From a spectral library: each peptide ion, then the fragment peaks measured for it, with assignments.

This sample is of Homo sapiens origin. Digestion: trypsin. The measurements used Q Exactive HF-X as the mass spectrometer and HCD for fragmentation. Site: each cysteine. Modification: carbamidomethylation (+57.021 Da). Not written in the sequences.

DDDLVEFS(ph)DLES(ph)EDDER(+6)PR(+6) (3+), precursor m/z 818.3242
201.124 ... 7 "internal DL-CO"
203.067 ... 9 "a2"
226.119 ... 6
229.119 ... 7 "internal DL"
231.062 ... 25 "b2"
274.104 ... 7
278.192 ... 12 "y2"
297.157 ... 4
300.335 ... 4
328.077 ... 7 "b3-H2O"
335.214 ... 4
346.088 ... 100 "b3"
375.245 ... 6
413.168 ... 6
431.178 ... 11 "a4"
440.315 ... 6 "y3"
441.164 ... 4 "b4-H2O"
443.158 ... 5
459.173 ... 23 "b4"
499.241 ... 5 "y8-H3PO4^2"
558.244 ... 4 "b5"
563.766 ... 3 "y9-H3PO4^2"
569.357 ... 18 "y4"
619.804 ... 3
620.305 ... 27 "y10-H3PO4^2"
668.420 ... 19
669.298 ... 4 "y10^2"
677.818 ... 6 "y11-H3PO4^2"
684.384 ... 9 "y5"
712.330 ... 17
726.811 ... 3 "y11^2"
761.316 ... 11 "y12-H3PO4^2"
777.360 ... 3
785.356 ... 3
785.862 ... 46
794.864 ... 3
799.411 ... 4 "y6"
832.375 ... 4
834.860 ... 13 "y13-H3PO4^2"
840.886 ... 6
841.378 ... 48
849.879 ... 5
850.384 ... 45
859.389 ... 3
864.389 ... 3
868.543 ... 3
881.885 ... 3
890.369 ... 27
891.398 ... 7
899.384 ... 10
899.917 ... 62
908.925 ... 4
939.886 ... 4
940.575 ... 3
948.908 ... 20 "y15-H3PO4^2"
956.464 ... 8
1005.449 ... 4 "y16-H3PO4^2"
1013.979 ... 9
1095.449 ... 5 "y8"
1126.515 ... 5 "y9-H3PO4"
1164.676 ... 4
1165.697 ... 6
1285.573 ... 3
1286.574 ... 4
How sure: secure

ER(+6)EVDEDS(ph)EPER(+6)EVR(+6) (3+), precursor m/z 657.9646
213.123 ... 1
275.146 ... 1 "b2-NH3"
280.176 ... 1
280.208 ... 11 "y2"
282.187 ... 1
286.190 ... 2 "y4^2"
300.363 ... 2
390.723 ... 2 "y6-NH3^2"
399.238 ... 8 "y6^2"
463.758 ... 3 "y7^2"
498.271 ... 4 "y8-H3PO4^2"
535.541 ... 2
547.264 ... 1 "y8^2"
555.784 ... 3 "y9-H3PO4^2"
560.035 ... 2
560.283 ... 3
582.291 ... 9
584.529 ... 2
584.778 ... 1
592.993 ... 2
594.854 ... 2
604.867 ... 2
608.811 ... 2
609.299 ... 1
609.792 ... 3
610.307 ... 2
613.636 ... 2
617.299 ... 1 "b5-H2O"
618.973 ... 2
619.303 ... 16
624.978 ... 11
625.307 ... 100 "parent-H3PO4^3"
625.764 ... 2
631.312 ... 2
635.308 ... 8 "b5"
668.322 ... 2
677.822 ... 3 "y11-H3PO4^2"
717.319 ... 2
727.354 ... 1 "y12-H3PO4^2"
733.327 ... 1 "b12-H3PO4^2"
764.354 ... 3 "b6"
774.851 ... 1
780.441 ... 3 "y6-NH3"
783.867 ... 4
784.359 ... 2
788.848 ... 2
791.875 ... 3 "y13-H3PO4^2"
797.354 ... 1
797.853 ... 6 "b13-H3PO4^2"
815.869 ... 2
833.393 ... 2
847.387 ... 2 "b14-H3PO4^2"
856.394 ... 1
879.380 ... 3 "b7"
908.341 ... 1
948.396 ... 2 "b8-H3PO4"
1077.448 ... 4 "b9-H3PO4"
How sure: secure

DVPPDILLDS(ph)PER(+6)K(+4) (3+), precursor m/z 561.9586
201.125 ... 4 "internal DI-CO"
213.087 ... 26 "internal PD"
215.103 ... 16 "b2"
229.119 ... 5 "internal DI"
270.181 ... 15 "y4^2"
304.692 ... 16 "y5-H3PO4^2"
310.140 ... 18 "internal PPD"
313.260 ... 10 "y2"
326.171 ... 26 "internal PDI"
362.205 ... 11 "y6-H3PO4^2"
395.229 ... 7
407.234 ... 6
411.263 ... 6
418.749 ... 4 "y7-H3PO4^2"
423.225 ... 29 "internal PPDI"
425.583 ... 19
439.256 ... 15 "internal PDIL"
451.930 ... 6
457.599 ... 6
457.934 ... 100
475.291 ... 4 "y8-H3PO4^2"
490.593 ... 13 "y12^3"
508.312 ... 9
521.346 ... 4 "y4-H2O"
531.837 ... 4 "y9-H3PO4^2"
536.309 ... 37 "internal PPDIL"
538.339 ... 4
539.356 ... 29 "y4"
552.346 ... 5
589.343 ... 8 "y10-H3PO4^2"
591.286 ... 5
608.377 ... 20 "y5-H3PO4"
611.335 ... 4
620.338 ... 16
626.387 ... 4
628.865 ... 5
637.375 ... 6
637.872 ... 56 "y11-H3PO4^2"
649.393 ... 10 "internal PPDILL"
667.372 ... 4 "internal PDILLD"
669.329 ... 7
677.391 ... 8
677.888 ... 8
685.897 ... 6
686.398 ... 84 "y12-H3PO4^2"
695.404 ... 6
705.387 ... 6
706.361 ... 10 "y5"
722.393 ... 5
723.404 ... 43 "y6-H3PO4"
726.382 ... 6 "y12-H2O^2"
735.387 ... 25 "y12^2"
764.420 ... 15
821.386 ... 5 "y6"
833.443 ... 12
835.479 ... 5
836.488 ... 28 "y7-H3PO4"
934.468 ... 7 "y7"
949.572 ... 19 "y8-H3PO4"
1047.554 ... 6 "y8"
1062.657 ... 6 "y9-H3PO4"
1177.680 ... 6 "y10-H3PO4"
1274.734 ... 7 "y11-H3PO4"
1275.723 ... 7
How sure: secure